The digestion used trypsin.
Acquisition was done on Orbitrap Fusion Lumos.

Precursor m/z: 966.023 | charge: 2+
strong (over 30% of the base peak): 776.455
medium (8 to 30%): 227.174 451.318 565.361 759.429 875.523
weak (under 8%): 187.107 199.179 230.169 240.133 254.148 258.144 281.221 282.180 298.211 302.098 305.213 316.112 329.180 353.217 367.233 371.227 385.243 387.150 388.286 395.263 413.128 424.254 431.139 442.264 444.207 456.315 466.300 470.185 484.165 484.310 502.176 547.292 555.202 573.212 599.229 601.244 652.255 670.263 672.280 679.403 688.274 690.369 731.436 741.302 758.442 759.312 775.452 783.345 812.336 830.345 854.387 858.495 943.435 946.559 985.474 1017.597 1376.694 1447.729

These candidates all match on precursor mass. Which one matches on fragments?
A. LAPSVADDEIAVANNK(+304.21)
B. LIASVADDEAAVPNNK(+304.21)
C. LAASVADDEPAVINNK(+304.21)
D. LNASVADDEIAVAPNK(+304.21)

The answer is LIASVADDEAAVPNNK(+304.21), option B. Matched b and y ion counts: 4 for A, 14 for B, 4 for C and 2 for D.

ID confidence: confident
Matched peaks:
ion	m/z
internal-SV	187.107
a2	199.179
b2	227.174
internal-ASV-H2O	240.133
internal-ASV	258.144
b3	298.211
internal-ADD	302.098
whole tag	305.213
internal-DEA	316.112
internal-ASVA	329.180
b4-H2O	367.233
internal-IASV	371.227
b4	385.243
internal-DEAA	387.150
internal-ADDE	431.139
y1	451.318
a5	456.315
b5-H2O	466.300
b5	484.310
y2	565.361
y3	679.403
y4-H2O	758.442
y4-NH3	759.429
y4	776.455
y5-NH3	858.495
y5	875.523
y6	946.559
b10	985.474
y7	1017.597
y10	1376.694
y11	1447.729